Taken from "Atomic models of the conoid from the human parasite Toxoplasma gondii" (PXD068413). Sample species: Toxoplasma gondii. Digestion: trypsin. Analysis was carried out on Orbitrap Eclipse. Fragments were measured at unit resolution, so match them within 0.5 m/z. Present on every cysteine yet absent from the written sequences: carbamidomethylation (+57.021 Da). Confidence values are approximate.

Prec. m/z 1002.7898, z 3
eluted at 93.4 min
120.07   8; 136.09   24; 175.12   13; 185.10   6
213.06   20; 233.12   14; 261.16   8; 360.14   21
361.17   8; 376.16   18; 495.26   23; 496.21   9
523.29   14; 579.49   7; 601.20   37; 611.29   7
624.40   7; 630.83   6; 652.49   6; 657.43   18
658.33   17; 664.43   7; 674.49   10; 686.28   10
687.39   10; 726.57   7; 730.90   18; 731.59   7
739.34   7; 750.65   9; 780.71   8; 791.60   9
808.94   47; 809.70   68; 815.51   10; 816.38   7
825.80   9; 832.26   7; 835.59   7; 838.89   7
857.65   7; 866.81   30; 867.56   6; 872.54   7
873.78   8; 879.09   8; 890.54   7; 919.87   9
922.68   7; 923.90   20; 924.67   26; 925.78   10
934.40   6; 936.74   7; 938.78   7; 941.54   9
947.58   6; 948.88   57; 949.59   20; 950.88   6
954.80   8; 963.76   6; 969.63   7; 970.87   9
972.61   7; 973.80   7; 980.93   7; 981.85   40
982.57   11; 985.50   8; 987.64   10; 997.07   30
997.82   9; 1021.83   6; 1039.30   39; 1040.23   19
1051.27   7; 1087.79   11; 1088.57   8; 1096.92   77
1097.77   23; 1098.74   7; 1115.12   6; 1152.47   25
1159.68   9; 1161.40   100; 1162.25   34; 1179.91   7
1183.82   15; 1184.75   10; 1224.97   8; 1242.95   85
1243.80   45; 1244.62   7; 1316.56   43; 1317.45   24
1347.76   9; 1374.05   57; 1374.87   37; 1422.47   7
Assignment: YPDFYEDDDDDGVFIPRPGEAFLASR
Confidence in the match: secure, 99%
Chemical formula: C136H188N32O46 | Bonds covered: 18 of 25 | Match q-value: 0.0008 | From protein: Uncharacterized protein (TGME49_217688, S8FZU9) | Neutral mass: 3005.348 Da
Fragment assignments: 1161.40 is y21++, 1242.95 is y22++, 1096.92 is y20++, 948.88 is y25+++, 1374.05 is y24++, 808.94 is y15++, 1316.56 is y23++, 981.85 is y18++, 1039.30 is y19++, 601.20 is y11++, 866.81 is y16++, 997.07 is prec-H2O+++, 136.09 is Imm-Y, 495.26 is a4, 923.90 is y17++, 730.90 is y13++, 657.43 is y12++, 376.16 is b3, 523.29 is b4, 233.12 is a2, 175.12 is y1, 815.51 is b6, 686.28 is b5, 120.07 is Imm-F, 261.16 is b2, 780.71 is y14++, 1422.47 is y25++, 972.61 is y18-H2O++, 816.38 is b6 iso1, 664.43 is y6, 947.58 is y9